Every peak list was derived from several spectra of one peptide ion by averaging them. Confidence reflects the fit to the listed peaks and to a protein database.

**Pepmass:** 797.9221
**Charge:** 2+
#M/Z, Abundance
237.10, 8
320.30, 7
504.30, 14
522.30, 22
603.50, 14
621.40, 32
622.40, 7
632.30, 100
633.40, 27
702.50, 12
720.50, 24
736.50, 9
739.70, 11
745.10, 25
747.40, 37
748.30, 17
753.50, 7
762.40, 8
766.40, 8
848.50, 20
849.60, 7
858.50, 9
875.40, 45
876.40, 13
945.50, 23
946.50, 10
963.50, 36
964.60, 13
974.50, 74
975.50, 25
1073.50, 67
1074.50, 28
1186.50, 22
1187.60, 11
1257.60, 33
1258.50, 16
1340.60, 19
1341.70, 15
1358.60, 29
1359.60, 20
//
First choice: VHTAIVVQDPTMQR
P(correct): 99%
Mods: none
Elemental formula: C68H115N21O21S
Calculated mass: 1593.8297 Da
Share of listed intensity explained: 88%
Bonds covered: 8 of 13
Organism: Escherichia coli
Residues whose order the peaks leave open: V1-H2, P10-R14
Interpreted peaks: b2 (237.10), b3-H2O (320.30), b5-H2O (504.30), b5 (522.30), b6-H2O (603.50), b6 (621.40), b6 13C (622.40), y5 (632.30), y5 13C (633.40), b7 (720.50), y6 (747.40), y6 13C (748.30), b8 (848.50), b8 13C (849.60), y7 (875.40), y7 13C (876.40), b9-H2O (945.50), b9 (963.50), b9 13C (964.60), y8 (974.50), y8 13C (975.50), y9 (1073.50), y9 13C (1074.50), y10 (1186.50), y10 13C (1187.60), y11 (1257.60), y11 13C (1258.50), y12-H2O (1340.60), y12 (1358.60), y12 13C (1359.60)

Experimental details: Taxonomy: Escherichia coli. Peptide fragmentation: CID. Expect fragment mass errors of up to 0.5 m/z.